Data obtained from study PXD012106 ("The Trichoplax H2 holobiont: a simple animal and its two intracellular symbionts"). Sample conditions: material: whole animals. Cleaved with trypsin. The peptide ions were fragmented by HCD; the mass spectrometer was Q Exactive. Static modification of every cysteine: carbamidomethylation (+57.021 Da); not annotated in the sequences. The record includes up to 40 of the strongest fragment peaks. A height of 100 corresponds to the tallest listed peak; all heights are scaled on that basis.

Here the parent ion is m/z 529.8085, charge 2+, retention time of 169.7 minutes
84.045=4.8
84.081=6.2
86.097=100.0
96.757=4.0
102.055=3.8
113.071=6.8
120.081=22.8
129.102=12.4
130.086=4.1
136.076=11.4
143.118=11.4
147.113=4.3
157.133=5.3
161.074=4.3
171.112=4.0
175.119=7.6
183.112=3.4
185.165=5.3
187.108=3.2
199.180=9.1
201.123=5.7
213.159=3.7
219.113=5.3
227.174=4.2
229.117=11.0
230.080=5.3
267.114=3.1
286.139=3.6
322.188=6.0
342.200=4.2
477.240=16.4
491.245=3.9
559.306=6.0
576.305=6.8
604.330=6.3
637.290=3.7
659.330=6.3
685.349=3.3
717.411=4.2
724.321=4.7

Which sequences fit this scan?
IDIILTNEK
Probability: 99%

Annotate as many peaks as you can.
84.05 -> imm. E-H2O, 84.08 -> imm. K-NH3, 86.10 -> imm. L/I, 102.06 -> imm. E, 129.10 -> y1-H2O, 130.09 -> y1-NH3, 147.11 -> y1, 199.18 -> int II-CO, 201.12 -> a2, 227.17 -> int II, 229.12 -> b2, 342.20 -> b3, 491.25 -> y4, 604.33 -> y5, 717.41 -> y6

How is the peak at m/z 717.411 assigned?
The identity of the m/z 717.411 peak is y6: the last 6 residues (ILTNEK), charge 1+.

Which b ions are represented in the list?
b2 and b3.

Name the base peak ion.
m/z 86.097 is imm. L/I: the immonium ion of leucine or isoleucine.